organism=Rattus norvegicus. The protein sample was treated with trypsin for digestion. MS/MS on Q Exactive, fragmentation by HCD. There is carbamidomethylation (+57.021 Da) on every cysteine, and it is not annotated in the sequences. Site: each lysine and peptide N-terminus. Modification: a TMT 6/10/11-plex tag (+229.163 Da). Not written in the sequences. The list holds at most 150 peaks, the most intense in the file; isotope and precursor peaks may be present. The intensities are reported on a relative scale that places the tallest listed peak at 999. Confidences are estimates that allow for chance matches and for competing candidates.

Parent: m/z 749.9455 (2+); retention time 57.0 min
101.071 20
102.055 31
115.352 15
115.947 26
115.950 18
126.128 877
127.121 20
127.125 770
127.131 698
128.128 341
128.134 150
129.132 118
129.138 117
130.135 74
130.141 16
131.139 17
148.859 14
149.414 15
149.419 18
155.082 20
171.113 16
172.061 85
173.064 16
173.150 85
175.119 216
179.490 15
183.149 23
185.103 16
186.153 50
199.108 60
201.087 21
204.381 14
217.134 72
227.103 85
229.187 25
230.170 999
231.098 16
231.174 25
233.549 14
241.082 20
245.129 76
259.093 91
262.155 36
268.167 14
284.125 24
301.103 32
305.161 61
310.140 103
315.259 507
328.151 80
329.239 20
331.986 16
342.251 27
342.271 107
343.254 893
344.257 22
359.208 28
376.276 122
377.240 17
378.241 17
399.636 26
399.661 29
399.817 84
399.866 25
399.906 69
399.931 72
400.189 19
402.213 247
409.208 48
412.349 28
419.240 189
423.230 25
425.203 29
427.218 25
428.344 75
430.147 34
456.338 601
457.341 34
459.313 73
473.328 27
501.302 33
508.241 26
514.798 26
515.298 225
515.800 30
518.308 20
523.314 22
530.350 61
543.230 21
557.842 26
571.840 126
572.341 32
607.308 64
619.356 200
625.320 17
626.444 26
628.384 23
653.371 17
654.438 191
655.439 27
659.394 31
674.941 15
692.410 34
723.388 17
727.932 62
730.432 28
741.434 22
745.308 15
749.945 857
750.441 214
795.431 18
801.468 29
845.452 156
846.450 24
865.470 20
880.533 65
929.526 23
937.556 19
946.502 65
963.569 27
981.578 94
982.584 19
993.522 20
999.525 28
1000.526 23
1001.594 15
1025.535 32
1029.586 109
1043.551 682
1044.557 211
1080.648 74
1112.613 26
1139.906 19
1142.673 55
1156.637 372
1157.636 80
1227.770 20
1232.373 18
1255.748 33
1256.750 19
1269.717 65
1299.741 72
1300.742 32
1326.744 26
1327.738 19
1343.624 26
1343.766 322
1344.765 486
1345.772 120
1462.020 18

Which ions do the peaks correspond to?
[(102.06, "imm. E"), (126.13, "tag reporter"), (127.12, "tag reporter"), (127.13, "tag reporter"), (127.13, "tag reporter"), (128.13, "tag reporter"), (128.13, "tag reporter"), (129.13, "tag reporter"), (129.14, "tag reporter"), (130.14, "tag reporter"), (130.14, "tag reporter"), (131.14, "tag reporter"), (171.11, "internal PT-CO"), (175.12, "y1"), (199.11, "internal PT"), (217.13, "internal PF-CO"), (227.10, "internal PE"), (230.17, "cleaved tag"), (231.10, "internal ET"), (231.17, "cleaved tag isotope"), (245.13, "internal PF"), (305.16, "y2-NH3"), (310.14, "internal TPE-H2O"), (315.26, "a1"), (328.15, "internal TPE"), (343.25, "b1"), (344.26, "b1 isotope"), (402.21, "y3-NH3"), (419.24, "y3"), (423.23, "y7++"), (425.20, "internal PTPE"), (427.22, "internal PETV"), (428.34, "a2"), (456.34, "b2"), (457.34, "b2 isotope"), (518.31, "y4"), (619.36, "y5"), (625.32, "internal PTPETV"), (626.44, "a4"), (654.44, "b4"), (655.44, "b4 isotope"), (741.43, "precursor-NH3++"), (749.95, "precursor++"), (750.44, "precursor++ isotope"), (845.45, "y7"), (846.45, "y7 isotope"), (880.53, "b6"), (946.50, "y8"), (963.57, "b7-H2O"), (981.58, "b7"), (982.58, "b7 isotope"), (1025.54, "y9-H2O"), (1043.55, "y9"), (1044.56, "y9 isotope"), (1080.65, "b8"), (1156.64, "y10"), (1157.64, "y10 isotope")]

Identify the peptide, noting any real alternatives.
ILPTPETVPFR
Match probability: 99%